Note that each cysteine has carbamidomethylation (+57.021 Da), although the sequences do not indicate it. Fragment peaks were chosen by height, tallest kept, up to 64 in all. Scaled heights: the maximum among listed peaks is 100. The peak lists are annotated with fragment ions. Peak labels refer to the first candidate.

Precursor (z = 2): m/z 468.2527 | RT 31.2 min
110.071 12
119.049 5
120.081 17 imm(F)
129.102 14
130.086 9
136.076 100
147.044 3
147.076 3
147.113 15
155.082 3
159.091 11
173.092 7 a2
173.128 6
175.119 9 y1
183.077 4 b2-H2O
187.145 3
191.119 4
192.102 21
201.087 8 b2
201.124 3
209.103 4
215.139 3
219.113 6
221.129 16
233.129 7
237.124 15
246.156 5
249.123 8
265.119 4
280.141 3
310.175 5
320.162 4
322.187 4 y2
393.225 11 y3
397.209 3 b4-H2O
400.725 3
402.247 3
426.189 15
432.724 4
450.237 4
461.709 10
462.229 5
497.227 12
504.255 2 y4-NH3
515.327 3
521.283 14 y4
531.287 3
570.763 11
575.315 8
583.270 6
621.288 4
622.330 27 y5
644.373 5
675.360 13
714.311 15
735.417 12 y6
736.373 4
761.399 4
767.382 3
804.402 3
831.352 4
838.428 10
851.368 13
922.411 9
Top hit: EALTQAFR [99%]
Modified residues: none; Calculated mass: 934.4872 Da; Share of listed intensity explained: 20%; Backbone bonds with an ion: 6 of 7; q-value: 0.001; From protein: RuvB-like 2 (Ruvbl2, Q9WTM5); Position in protein: 117-124; Measured neutral mass: 934.491 Da; Peptide ends: one end was not made by the enzyme; Order taken from the database: E1-A2

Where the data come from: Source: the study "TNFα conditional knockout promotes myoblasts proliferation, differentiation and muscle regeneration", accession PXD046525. Species: Mus musculus. Recorded for this sample: material: primary myoblasts; genotype: floxed control (Tnf flox); time: 2 days differentiation; extract: cytoplasmic protein fraction. Protein cleavage by trypsin. MS2 spectra: HCD, acquired on Orbitrap Exploris 480.